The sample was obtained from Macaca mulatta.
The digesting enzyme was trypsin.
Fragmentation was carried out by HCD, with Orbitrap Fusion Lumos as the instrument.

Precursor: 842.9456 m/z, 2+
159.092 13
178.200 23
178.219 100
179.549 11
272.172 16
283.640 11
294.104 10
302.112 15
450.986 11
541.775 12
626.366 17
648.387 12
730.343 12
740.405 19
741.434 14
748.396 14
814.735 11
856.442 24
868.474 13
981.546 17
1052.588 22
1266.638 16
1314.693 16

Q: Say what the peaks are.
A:
y2 272.172
y6 626.366
y7 740.405
y8 868.474
y9 981.546
y10 1052.588
y12 1314.693
imm W 159.092

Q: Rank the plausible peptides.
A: ALWDFALQNPSAVPR [0.99]

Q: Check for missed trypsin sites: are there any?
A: None were missed.

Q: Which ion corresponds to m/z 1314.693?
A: Identity of m/z 1314.693: y12 - the last 12 residues (DFALQNPSAVPR), charge 1+.

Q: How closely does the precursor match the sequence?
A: Against the calculated m/z of 842.9439, the error is +2.0 ppm.

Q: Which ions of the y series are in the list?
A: y2, y6, y7, y8, y9, y10 and y12.